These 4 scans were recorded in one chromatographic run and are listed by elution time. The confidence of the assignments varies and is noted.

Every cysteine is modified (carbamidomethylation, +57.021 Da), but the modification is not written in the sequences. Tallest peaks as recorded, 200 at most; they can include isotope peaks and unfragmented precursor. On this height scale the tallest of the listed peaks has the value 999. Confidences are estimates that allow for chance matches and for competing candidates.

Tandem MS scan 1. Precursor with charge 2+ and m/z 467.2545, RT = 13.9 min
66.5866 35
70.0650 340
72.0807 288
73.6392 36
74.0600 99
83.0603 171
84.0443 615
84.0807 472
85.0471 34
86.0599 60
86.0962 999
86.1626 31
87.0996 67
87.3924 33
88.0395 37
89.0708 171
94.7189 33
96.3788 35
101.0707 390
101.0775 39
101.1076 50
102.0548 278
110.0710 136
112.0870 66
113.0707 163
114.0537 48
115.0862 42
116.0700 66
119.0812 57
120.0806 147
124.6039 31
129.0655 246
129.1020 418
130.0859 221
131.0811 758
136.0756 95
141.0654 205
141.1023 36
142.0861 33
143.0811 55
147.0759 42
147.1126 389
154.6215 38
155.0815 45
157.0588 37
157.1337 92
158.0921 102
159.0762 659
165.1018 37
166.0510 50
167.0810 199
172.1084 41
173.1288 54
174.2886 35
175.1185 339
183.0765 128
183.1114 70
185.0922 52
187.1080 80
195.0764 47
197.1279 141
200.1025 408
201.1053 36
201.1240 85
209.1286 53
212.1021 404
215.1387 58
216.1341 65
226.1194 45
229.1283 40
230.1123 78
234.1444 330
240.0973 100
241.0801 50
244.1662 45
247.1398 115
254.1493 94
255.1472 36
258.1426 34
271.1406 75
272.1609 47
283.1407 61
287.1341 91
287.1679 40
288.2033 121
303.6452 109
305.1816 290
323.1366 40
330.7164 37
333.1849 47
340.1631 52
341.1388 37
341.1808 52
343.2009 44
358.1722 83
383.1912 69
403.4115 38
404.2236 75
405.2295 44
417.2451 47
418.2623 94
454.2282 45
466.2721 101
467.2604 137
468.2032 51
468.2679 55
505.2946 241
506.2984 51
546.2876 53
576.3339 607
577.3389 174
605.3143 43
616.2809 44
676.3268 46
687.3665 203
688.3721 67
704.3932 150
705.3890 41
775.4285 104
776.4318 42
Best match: ASAQASLASK
Confidence: very high
Monoisotopic mass: 932.4927 Da
Mass error: +1.9 ppm
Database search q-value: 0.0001
Stretches of unproven order: A1-S2
Peaks accounted for:
- 86.0962: Imm-L/I
- 131.0811: a(2)
- 159.0762: b(2)
- 84.0443: Imm-Q-NH3
- 576.3339: y(6)
- 84.0807: Imm-K-NH3
- 129.1020: y(1)-H2O
- 200.1025: int AQ
- 212.1021: b(3)-H2O
- 101.0707: Imm-Q
- 147.1126: y(1)
- 234.1444: y(2)
- 305.1816: y(3)
- 505.2946: y(5)
- 130.0859: y(1)-NH3
- 141.0654: b(2)-H2O
- 687.3665: y(7)-NH3
- 577.3389: y(6) 13C
- 704.3932: y(7)
- 775.4285: y(8)
- 254.1493: int ASL-H2O
- 418.2623: y(4)
- 287.1341: int SAQ
- 201.1240: int SL
- 358.1722: b(4)
- 230.1123: b(3)
- 271.1406: int AQA
- 183.1114: int SL-H2O
- 87.0996: Imm-L/I 13C
- 688.3721: y(7)-NH3 13C
- 216.1341: y(2)-H2O
- 173.1288: int SL-CO
- 340.1631: b(4)-H2O
- 506.2984: y(5) 13C
- 101.1076: Imm-K
- 272.1609: int ASL
- 776.4318: y(8) 13C
- 172.1084: int AQ-CO
- 287.1679: y(3)-H2O
- 201.1053: int AQ 13C
- 85.0471: Imm-Q-NH3 13C

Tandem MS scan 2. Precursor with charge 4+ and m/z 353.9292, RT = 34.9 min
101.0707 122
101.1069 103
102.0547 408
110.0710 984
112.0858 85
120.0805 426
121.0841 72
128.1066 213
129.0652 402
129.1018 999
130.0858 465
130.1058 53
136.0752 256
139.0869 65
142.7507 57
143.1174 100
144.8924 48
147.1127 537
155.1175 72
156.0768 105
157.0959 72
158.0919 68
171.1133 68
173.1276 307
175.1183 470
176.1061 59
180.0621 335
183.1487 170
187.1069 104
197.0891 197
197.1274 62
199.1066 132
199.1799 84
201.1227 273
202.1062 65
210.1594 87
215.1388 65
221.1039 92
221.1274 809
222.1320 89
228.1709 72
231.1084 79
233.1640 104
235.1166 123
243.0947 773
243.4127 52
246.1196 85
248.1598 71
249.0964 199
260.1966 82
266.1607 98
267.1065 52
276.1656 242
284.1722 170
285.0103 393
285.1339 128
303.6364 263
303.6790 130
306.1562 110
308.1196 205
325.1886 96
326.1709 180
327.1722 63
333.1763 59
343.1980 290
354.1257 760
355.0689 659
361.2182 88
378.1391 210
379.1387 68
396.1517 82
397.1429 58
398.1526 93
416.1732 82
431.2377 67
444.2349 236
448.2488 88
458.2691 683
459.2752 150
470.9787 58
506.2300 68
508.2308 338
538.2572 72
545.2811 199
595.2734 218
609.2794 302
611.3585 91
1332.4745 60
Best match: KVDLEEHMFHK
Confidence: very high
Monoisotopic mass: 1411.6918 Da
Mass error: -2.9 ppm
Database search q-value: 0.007
Stretches of unproven order: K1-V2, L4-M8
Peaks accounted for:
- 129.1018: y(1)-H2O
- 110.0710: Imm-H
- 147.1127: y(1)
- 130.0858: y(1)-NH3
- 120.0805: Imm-F
- 102.0547: Imm-E
- 343.1980: b(3)
- 378.1391: int EEH-H2O
- 326.1709: b(3)-NH3
- 284.1722: y(2)
- 101.1069: a(1)
- 266.1607: y(2)-H2O
- 325.1886: b(3)-H2O
- 398.1526: int EHM
- 210.1594: b(2)-H2O
- 396.1517: int EEH
- 416.1732: int HMF
- 228.1709: b(2)
- 121.0841: Imm-F 13C
- 379.1387: int EEH-H2O 13C
- 431.2377: y(3)
- 327.1722: b(3)-NH3 13C
- 130.1058: y(1)-H2O 13C

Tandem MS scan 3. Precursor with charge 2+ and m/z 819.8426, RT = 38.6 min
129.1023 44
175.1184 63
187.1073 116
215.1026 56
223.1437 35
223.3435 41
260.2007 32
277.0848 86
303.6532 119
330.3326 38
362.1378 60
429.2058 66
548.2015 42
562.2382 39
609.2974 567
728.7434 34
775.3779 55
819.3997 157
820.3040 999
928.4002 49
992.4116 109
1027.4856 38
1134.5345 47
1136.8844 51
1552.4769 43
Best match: DVM[+15.9949]EGVTVDDHMM[+15.9949]K
Confidence: low
Next best: DVM[+15.9949]EGVTVDDHM[+15.9949]MK [low]
The doubt is over which residue is modified.
Peaks accounted for, taking the likeliest candidate:
- 187.1073: a(2)
- 992.4116: y(8)
- 362.1378: b(3)
- 215.1026: b(2)
- 129.1023: y(1)-H2O
- 548.2015: b(5)
- 1027.4856: y(9)-CH4SO

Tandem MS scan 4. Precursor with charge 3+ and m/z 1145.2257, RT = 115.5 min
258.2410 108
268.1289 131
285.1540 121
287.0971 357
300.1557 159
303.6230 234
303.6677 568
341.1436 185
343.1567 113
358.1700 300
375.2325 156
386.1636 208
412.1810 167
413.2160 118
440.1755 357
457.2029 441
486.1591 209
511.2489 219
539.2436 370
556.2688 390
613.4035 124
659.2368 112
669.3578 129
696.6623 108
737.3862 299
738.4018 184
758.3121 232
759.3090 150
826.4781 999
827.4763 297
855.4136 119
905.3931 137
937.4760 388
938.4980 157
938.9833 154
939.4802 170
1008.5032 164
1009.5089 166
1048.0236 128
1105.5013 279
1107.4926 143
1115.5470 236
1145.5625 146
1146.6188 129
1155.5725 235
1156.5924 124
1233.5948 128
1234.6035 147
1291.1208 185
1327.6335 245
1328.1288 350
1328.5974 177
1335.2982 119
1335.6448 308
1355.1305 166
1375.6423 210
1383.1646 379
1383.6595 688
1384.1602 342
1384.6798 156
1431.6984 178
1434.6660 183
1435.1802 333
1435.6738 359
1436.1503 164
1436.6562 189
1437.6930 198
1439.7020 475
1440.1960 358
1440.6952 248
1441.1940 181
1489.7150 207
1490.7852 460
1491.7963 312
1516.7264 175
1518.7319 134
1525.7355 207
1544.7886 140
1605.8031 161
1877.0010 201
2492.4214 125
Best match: GDNVAVIGEIDEETDSALDLGNIRAEPLNSVAH
Confidence: high
Monoisotopic mass: 3432.6645 Da
Mass error: -2.7 ppm
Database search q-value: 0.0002
Stretches of unproven order: G1-N3, G8-E9, D11-D15, S16-L18, L20-R24, A25-E26, P27-N29, S30-H33
Peaks accounted for:
- 1383.6595: y(26) 2+ 13C
- 1439.7020: y(27) 2+
- 1490.7852: y(14)
- 457.2029: b(5)
- 556.2688: b(6)
- 937.4760: y(9)
- 1383.1646: y(26) 2+
- 539.2436: b(6)-NH3
- 1440.1960: y(27) 2+ 13C
- 440.1755: b(5)-NH3
- 287.0971: b(3)
- 1384.1602: y(26) 2+ 13C2
- 1491.7963: y(14) 13C
- 358.1700: a(4)
- 737.3862: y(7)
- 1440.6952: y(27) 2+ 13C2
- 386.1636: b(4)
- 1877.0010: y(18)
- 1441.1940: y(27) 2+ 13C3
- 939.4802: y(18) 2+ 13C
- 1605.8031: y(15)
- 300.1557: int IGE
- 938.9833: y(18) 2+
- 669.3578: b(7)
- 1233.5948: y(23) 2+
- 285.1540: int NVA
- 855.4136: b(9)
- 413.2160: y(4)

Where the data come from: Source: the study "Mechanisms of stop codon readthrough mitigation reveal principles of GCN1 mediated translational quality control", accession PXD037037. The study covers Caenorhabditis elegans and Homo sapiens. Protein cleavage by trypsin. Setup: Q Exactive HF, HCD.